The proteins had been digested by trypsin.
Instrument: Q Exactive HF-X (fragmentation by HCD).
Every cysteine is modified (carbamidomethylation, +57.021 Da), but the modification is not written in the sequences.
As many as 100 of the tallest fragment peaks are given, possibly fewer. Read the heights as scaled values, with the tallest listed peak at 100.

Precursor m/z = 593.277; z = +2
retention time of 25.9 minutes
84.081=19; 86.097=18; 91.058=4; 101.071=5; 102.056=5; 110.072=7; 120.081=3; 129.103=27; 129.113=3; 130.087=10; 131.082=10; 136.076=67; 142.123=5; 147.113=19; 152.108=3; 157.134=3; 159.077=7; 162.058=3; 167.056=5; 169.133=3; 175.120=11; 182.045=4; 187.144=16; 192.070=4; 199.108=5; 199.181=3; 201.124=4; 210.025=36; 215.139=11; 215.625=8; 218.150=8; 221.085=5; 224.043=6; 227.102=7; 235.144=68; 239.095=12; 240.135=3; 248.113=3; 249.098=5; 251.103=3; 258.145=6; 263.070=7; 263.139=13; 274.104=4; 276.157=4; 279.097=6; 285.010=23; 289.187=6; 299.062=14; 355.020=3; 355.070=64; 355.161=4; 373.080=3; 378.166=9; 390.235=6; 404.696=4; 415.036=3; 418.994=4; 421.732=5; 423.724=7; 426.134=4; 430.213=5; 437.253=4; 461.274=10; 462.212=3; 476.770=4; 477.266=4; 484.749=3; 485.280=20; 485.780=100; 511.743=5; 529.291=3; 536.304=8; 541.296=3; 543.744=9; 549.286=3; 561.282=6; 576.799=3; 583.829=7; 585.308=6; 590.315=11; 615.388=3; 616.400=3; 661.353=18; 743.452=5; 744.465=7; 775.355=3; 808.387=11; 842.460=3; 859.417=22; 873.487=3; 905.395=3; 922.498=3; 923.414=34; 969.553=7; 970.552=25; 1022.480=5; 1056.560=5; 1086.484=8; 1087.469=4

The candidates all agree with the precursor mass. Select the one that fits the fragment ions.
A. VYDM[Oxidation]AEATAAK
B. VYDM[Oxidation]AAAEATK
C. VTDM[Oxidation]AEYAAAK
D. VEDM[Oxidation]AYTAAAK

A, which is VYDM[Oxidation]AEATAAK. b and y ions matched to peaks: 15 for A, 11 for B, 6 for C and 6 for D.

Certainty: 99%
Fragment annotation: {"147.11": "y1", "218.15": "y2", "289.19": "y3", "390.24": "y4", "461.27": "y5", "590.32": "y6", "661.35": "y7", "808.39": "y8", "404.70": "y8^2", "923.41": "y9", "462.21": "y9^2", "1086.48": "y10", "543.74": "y10^2", "263.14": "b2", "378.17": "b3", "129.10": "y1-H2O", "130.09": "y1-NH3", "201.12": "y2-NH3", "859.42": "y9-CH4SO", "430.21": "y9-CH4SO^2", "1022.48": "y10-CH4SO", "511.74": "y10-CH4SO^2", "235.14": "a2", "426.13": "int(YDM[Oxidation])", "84.08": "immonium K-NH3", "102.06": "immonium E", "136.08": "immonium Y"}